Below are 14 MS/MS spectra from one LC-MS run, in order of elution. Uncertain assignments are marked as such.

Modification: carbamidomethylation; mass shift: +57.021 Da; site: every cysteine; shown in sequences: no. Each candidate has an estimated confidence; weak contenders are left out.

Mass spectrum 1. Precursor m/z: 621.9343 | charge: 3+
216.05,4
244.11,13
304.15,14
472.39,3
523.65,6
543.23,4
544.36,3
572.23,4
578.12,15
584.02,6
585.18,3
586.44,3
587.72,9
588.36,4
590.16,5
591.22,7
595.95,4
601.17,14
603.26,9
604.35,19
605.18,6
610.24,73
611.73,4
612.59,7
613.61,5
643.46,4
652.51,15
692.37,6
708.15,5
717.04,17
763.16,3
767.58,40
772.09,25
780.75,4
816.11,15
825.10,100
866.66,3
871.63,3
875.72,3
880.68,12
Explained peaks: 216.05: b(2) | 304.15: y(2) | 523.65: y(9)^2+ | 543.23: b(5)-H2O | 587.72: y(10)^2+ | 591.22: y(5) | 652.51: y(11)^2+ | 692.37: y(6) | 717.04: y(12)^2+ | 767.58: y(13)^2+ | 772.09: b(14)-H2O^2+ | 780.75: b(14)^2+ | 816.11: y(14)-H2O^2+ | 825.10: y(14)^2+
Peptide call: NTDTEEKPEQTGDDER (99%)
Precursor mass error: +2.4 ppm
Cleavages seen: 9 of 15
Organism: Bacillus subtilis
Order not fixed by the main ion series: N1-T2, P8-Q10, G12-D14, E15-R16

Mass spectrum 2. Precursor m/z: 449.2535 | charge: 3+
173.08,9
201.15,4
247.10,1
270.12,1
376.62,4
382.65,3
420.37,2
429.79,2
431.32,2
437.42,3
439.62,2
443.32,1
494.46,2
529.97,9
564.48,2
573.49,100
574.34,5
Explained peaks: 173.08: a(2) | 201.15: b(2) | 382.65: y(10)^3+ | 420.37: y(11)^3+ | 437.42: b(8)^2+ | 494.46: y(8)^2+ | 529.97: y(9)^2+ | 564.48: y(10)-H2O^2+ | 573.49: y(10)^2+
Peptide call: SLSAEEQKVAKR (90%)
Precursor mass error: +1.9 ppm
Cleavages seen: 5 of 11
Organism: Bacillus subtilis
Order not fixed by the main ion series: E5-K8, V9-R12

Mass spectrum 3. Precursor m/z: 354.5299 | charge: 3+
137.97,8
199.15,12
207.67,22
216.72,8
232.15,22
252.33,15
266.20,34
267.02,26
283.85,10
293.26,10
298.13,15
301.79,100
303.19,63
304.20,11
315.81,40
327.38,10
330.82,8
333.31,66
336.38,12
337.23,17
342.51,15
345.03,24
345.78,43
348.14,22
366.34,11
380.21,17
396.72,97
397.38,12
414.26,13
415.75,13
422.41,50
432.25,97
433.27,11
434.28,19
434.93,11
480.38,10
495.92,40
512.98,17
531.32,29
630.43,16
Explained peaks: 216.72: y(4)^2+ | 232.15: y(2) | 266.20: y(5)^2+ or b(5)^2+ | 301.79: y(6)^2+ | 303.19: y(3) | 315.81: b(6)^2+ | 380.21: b(7)^2+ | 414.26: y(4)-H2O | 415.75: b(8)^2+ | 422.41: y(8)^2+ | 432.25: y(4) | 433.27: y(4) 13C | 495.92: y(9)^2+ | 531.32: y(5) or b(5) | 630.43: b(6)
Peptide call: AM(+15.99)KLAVEAGR (99%)
Precursor mass error: -1.9 ppm
Cleavages seen: 6 of 9
Organism: Bacillus subtilis
Order not fixed by the main ion series: K3-L4, A5-V6, G9-R10

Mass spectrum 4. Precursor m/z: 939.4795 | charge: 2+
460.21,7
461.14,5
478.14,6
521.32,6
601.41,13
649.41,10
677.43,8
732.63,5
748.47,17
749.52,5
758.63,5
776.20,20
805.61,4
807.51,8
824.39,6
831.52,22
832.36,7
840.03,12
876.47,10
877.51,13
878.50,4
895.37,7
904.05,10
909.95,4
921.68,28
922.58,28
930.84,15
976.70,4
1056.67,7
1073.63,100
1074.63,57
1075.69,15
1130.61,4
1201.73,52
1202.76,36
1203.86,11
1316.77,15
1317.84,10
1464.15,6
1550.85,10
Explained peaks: 521.32: y(4) | 601.41: y(10)^2+ | 649.41: y(5) | 677.43: b(6) | 732.63: y(12)^2+ | 748.47: y(6) | 749.52: y(6) 13C | 776.20: y(13)^2+ | 805.61: b(7) | 840.03: y(14)^2+ | 877.51: y(7) | 878.50: y(7) 13C | 904.05: y(15)^2+ | 930.84: parent-H2O^2+ | 976.70: y(8) | 1056.67: y(9)-NH3 | 1073.63: y(9) | 1074.63: y(9) 13C | 1130.61: b(10) | 1201.73: y(10) | 1202.76: y(10) 13C | 1316.77: y(11) | 1317.84: y(11) 13C | 1550.85: y(13)
Peptide call: AQQSFDKPVEVQKMSR (99%)
Precursor mass error: -1.1 ppm
Cleavages seen: 12 of 15
Organism: Bacillus subtilis
Order not fixed by the main ion series: K13-R16

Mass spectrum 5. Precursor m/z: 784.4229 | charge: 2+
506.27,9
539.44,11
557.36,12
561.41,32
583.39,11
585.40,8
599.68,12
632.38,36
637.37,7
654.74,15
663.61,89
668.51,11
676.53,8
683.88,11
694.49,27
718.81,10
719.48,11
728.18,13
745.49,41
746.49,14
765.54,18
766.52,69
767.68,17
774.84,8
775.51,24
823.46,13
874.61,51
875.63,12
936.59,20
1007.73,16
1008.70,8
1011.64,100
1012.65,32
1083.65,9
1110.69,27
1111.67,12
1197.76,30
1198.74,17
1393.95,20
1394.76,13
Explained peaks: 506.27: y(9)^2+ | 539.44: b(5)-H2O | 557.36: b(5) | 561.41: y(5) | 583.39: b(11)^2+ | 599.68: y(11)^2+ | 632.38: y(6) | 663.61: y(12)^2+ | 676.53: b(6)-H2O | 694.49: b(6) | 728.18: y(13)^2+ | 745.49: y(7) | 746.49: y(7) 13C | 775.51: parent-H2O^2+ | 823.46: b(7) | 874.61: y(8) | 875.63: y(8) 13C | 936.59: b(8) | 1007.73: b(9) | 1008.70: b(9) 13C | 1011.64: y(9) | 1012.65: y(9) 13C | 1110.69: y(10) | 1111.67: y(10) 13C | 1197.76: y(11) | 1198.74: y(11) 13C | 1393.95: b(13) | 1394.76: b(13) 13C
Peptide call: LEKSVHELAGTLDR (99%)
Precursor mass error: -3.4 ppm
Cleavages seen: 11 of 13
Organism: Bacillus subtilis
Order not fixed by the main ion series: G10-T11, L12-D13

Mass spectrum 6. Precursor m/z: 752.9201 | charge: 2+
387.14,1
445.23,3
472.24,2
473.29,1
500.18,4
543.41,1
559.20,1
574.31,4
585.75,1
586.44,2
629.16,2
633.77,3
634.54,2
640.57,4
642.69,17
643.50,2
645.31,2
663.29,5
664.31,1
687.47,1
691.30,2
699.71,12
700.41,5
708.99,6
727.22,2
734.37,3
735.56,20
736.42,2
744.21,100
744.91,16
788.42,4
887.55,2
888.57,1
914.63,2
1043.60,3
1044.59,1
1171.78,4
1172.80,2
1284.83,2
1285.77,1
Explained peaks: 445.23: y(4) | 574.31: y(5) | 640.57: y(11)^2+ | 642.69: b(11)-H2O^2+ or b(11)-NH3^2+ | 700.41: b(6)-NH3 | 744.21: parent-H2O^2+ | 744.91: parent-NH3^2+ | 788.42: y(7) | 887.55: y(8) | 888.57: y(8) 13C | 914.63: b(8)-NH3 | 1043.60: b(9)-NH3 | 1044.59: b(9)-NH3 13C | 1171.78: b(10)-NH3 | 1172.80: b(10)-NH3 13C
Peptide call: QPYTKVTIEKINA (99%)
Precursor mass error: -2.7 ppm
Cleavages seen: 5 of 12
Organism: Bacillus subtilis
Order not fixed by the main ion series: Q1-P2, Y3-K5, T7-I8, K10-A13

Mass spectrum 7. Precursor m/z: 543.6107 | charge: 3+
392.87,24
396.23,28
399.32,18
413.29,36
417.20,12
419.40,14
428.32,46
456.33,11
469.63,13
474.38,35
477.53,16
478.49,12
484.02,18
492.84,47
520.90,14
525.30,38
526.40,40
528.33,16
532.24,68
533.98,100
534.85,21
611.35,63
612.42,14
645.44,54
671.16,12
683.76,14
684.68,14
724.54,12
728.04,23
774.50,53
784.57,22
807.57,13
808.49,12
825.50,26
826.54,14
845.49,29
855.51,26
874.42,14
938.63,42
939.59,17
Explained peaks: 392.87: b(6)^2+ | 399.32: b(3) | 417.20: y(3) | 419.40: b(7)-H2O^2+ | 428.32: b(7)^2+ | 484.02: b(8)-H2O^2+ | 492.84: b(8)^2+ | 528.33: b(4) | 532.24: y(4) | 645.44: y(5) | 728.04: b(12)^2+ or y(12)-H2O^2+ | 774.50: y(6) | 784.57: b(6) | 845.49: y(7) | 855.51: b(7)
Peptide call: RIEEQQAELDEIR (99%)
Precursor mass error: -3.9 ppm
Cleavages seen: 7 of 12
Organism: Bacillus subtilis
Order not fixed by the main ion series: R1-E3, E11-R13

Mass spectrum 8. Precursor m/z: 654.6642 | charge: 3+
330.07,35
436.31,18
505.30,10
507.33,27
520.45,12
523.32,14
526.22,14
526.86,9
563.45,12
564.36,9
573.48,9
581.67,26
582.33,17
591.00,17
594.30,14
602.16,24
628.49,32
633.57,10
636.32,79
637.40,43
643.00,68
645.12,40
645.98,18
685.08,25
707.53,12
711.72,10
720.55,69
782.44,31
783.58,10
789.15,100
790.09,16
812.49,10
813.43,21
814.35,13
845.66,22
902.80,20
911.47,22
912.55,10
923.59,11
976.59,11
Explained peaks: 436.31: y(3) | 505.30: b(5)-H2O | 507.33: y(4) | 520.45: y(8)^2+ | 523.32: b(5) | 591.00: b(11)^2+ | 594.30: b(6) | 628.49: y(10)^2+ | 685.08: y(11)^2+ | 707.53: b(7) | 720.55: y(12)^2+ | 782.44: y(6) | 783.58: y(6) 13C | 789.15: y(13)^2+ | 845.66: y(14)^2+ | 902.80: y(15)^2+ | 911.47: y(7) | 912.55: y(7) 13C | 923.59: b(9)
Peptide call: GTNLHALSEKEQFAFNR (99%)
Precursor mass error: -2.4 ppm
Cleavages seen: 11 of 16
Organism: Bacillus subtilis
Order not fixed by the main ion series: G1-T2, S8-E9, Q12-F13, F15-R17

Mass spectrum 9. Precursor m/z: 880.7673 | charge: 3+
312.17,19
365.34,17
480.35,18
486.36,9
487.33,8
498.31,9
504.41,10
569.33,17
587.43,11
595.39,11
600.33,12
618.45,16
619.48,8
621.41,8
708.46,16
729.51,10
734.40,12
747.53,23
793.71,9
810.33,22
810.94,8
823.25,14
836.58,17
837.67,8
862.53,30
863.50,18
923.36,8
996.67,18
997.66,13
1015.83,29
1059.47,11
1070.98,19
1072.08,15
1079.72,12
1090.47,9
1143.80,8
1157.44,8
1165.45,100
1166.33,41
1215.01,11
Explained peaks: 312.17: y(2) | 810.33: y(21)^3+ | 823.25: b(15)^2+ | 862.53: b(16)-H2O^2+ | 923.36: y(15)^2+ | 996.67: y(8) | 997.66: y(8) 13C | 1015.83: y(17)^2+ | 1079.72: y(18)^2+ | 1143.80: y(19)^2+ | 1165.45: b(21)^2+ | 1215.01: y(21)^2+
Peptide call: IVAAKQGQFLGCSFHPELTEDHR (90%)
Precursor mass error: -4.3 ppm
Cleavages seen: 7 of 22
Organism: Bacillus subtilis
Order not fixed by the main ion series: I1-V2, G7-Q8, F9-H15, P16-D21, H22-R23

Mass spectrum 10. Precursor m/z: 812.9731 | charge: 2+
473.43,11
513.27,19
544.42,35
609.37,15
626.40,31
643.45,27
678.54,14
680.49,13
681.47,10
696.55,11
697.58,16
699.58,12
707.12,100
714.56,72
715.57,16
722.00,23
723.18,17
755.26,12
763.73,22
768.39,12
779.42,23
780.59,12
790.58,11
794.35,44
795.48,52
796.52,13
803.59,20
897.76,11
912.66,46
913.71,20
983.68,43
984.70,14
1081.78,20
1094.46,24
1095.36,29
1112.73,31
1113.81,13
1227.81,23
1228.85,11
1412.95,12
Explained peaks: 473.43: y(4) | 513.27: b(5) | 544.42: y(5) | 643.45: y(6) | 678.54: y(13)^2+ | 696.55: y(7)-H2O | 697.58: y(7)-NH3 | 707.12: y(14)^2+ | 714.56: y(7) | 715.57: y(7) 13C | 763.73: y(15)^2+ | 795.48: b(8)-NH3 | 912.66: y(9) | 913.71: y(9) 13C | 983.68: y(10) | 984.70: y(10) 13C | 1081.78: b(11) | 1112.73: y(11) | 1113.81: y(11) 13C | 1227.81: y(12) | 1228.85: y(12) 13C | 1412.95: y(14)
Peptide call: VIGQDEAVVAVAKAVR (99%)
Precursor mass error: +0.5 ppm
Cleavages seen: 11 of 15
Organism: Bacillus subtilis
Order not fixed by the main ion series: K13-R16

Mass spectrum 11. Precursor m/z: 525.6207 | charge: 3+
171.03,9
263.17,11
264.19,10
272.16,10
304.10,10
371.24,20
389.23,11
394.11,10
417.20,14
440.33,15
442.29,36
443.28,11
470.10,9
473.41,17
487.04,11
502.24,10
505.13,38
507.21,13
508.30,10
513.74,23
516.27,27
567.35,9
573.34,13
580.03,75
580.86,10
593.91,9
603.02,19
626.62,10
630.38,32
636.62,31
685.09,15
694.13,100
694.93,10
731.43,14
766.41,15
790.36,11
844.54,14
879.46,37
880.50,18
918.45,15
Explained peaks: 171.03: b(2)-H2O | 272.16: y(2) | 304.10: b(3) | 371.24: y(3) | 389.23: a(4) | 417.20: b(4) | 442.29: y(4) | 443.28: y(4) 13C | 473.41: b(9)^2+ | 487.04: y(9)^2+ | 516.27: b(5) | 567.35: b(11)^2+ | 573.34: y(5) | 580.03: y(11)^2+ | 593.91: b(12)-H2O^2+ | 603.02: b(12)^2+ | 630.38: y(6) | 636.62: y(12)^2+ | 685.09: y(13)-H2O^2+ | 694.13: y(13)^2+ | 731.43: y(7) or b(7) | 844.54: y(8) or b(8)
Peptide call: TSDLVSKLTGMAVPR (99%)
Precursor mass error: -6.0 ppm
Cleavages seen: 10 of 14
Organism: Bacillus subtilis
Order not fixed by the main ion series: T1-S2, K7-T9, P14-R15

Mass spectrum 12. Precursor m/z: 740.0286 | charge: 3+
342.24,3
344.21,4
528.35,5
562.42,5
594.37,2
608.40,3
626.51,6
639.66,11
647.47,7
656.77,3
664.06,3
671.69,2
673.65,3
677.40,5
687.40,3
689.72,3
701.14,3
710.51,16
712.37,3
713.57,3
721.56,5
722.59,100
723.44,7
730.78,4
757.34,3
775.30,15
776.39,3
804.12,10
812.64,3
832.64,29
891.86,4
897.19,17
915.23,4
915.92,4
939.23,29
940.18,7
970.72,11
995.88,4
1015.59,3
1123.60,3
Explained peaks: 722.59: y(14)^2+ | 757.34: b(6)-H2O | 775.30: b(6) | 776.39: b(6) 13C | 804.12: y(15)^2+ | 832.64: y(16)^2+ | 897.19: y(17)^2+ | 970.72: y(18)^2+
Peptide call: DYFEGYPPSSPSFAILKDGK (90%)
Precursor mass error: +0.4 ppm
Cleavages seen: 5 of 19
Organism: Bacillus subtilis
Order not fixed by the main ion series: D1-Y2, P7-K20

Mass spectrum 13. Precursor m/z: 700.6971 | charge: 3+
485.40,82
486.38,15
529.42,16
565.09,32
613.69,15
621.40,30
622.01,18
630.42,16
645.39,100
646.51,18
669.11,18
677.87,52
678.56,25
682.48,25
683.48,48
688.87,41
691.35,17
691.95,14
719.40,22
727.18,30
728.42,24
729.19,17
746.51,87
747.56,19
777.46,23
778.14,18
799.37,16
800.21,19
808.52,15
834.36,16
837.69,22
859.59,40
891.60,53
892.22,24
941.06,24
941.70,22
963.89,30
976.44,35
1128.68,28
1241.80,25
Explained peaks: 485.40: y(4) | 486.38: y(4) 13C | 529.42: b(5) | 565.09: b(11)^2+ | 621.40: b(12)^2+ | 630.42: b(6) | 645.39: y(5) | 646.51: y(5) 13C | 669.11: b(13)-H2O^2+ | 677.87: b(13)^2+ | 683.48: b(7)-H2O | 727.18: y(13)-H2O^2+ | 746.51: y(6) | 747.56: y(6) 13C | 799.37: b(8)-NH3 or b(15)-H2O^2+ | 808.52: b(15)^2+ | 859.59: y(7) | 963.89: b(18)^2+ | 1128.68: b(11) | 1241.80: b(12)
Peptide call: NSVDLTADLQALLTCPNVR (90%)
Precursor mass error: +0.7 ppm
Cleavages seen: 8 of 18
Organism: Bacillus subtilis
Order not fixed by the main ion series: N1-L5, A7-A11, P16-V18

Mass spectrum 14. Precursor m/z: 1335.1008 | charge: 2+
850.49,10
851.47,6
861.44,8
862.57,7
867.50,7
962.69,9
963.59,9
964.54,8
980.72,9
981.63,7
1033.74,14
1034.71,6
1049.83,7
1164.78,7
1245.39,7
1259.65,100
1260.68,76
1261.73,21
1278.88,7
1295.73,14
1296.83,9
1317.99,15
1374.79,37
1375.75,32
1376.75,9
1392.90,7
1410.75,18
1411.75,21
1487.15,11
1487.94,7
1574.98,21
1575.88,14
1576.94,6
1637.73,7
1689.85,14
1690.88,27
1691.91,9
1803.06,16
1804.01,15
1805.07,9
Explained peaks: 850.49: b(7)-NH3 | 851.47: b(7)-NH3 13C | 861.44: y(7) | 867.50: b(7) | 962.69: y(8) or b(8)-H2O | 963.59: b(8)-NH3 | 980.72: b(8) | 981.63: b(8) 13C | 1033.74: y(9) | 1034.71: y(9) 13C | 1164.78: b(10)-H2O | 1259.65: y(11) | 1260.68: y(11) 13C | 1295.73: b(11) | 1296.83: b(11) 13C | 1374.79: y(12) | 1375.75: y(12) 13C | 1392.90: b(12)-H2O | 1410.75: b(12) | 1574.98: y(14) | 1575.88: y(14) 13C | 1689.85: y(15) | 1690.88: b(15)-NH3 | 1691.91: b(15)-NH3 13C | 1803.06: y(16) | 1804.01: y(16) 13C
Peptide call: LDMFM(+15.99)NVIDSLDPEATDVEDIDR (45%); alternatively LDM(+15.99)FMNVIDSLDPEATDVEDIDR (45%)
These differ only in where the modification sits.
Organism: Bacillus subtilis

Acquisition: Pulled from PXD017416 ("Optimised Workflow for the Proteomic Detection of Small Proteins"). Taxonomy: Bacillus subtilis subsp. subtilis str. 168. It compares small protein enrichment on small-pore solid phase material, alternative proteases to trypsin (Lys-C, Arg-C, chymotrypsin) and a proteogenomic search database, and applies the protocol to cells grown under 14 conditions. Conditions of this sample: strain: 168 trp+; material: cells (intracellular proteins); extract: Arg-C digest; method: LTQ Orbitrap Elite, CID. Peptides were generated by digestion with trypsin. The fragmentation method was CID. The fragment scans are low resolution (about ±0.5 m/z).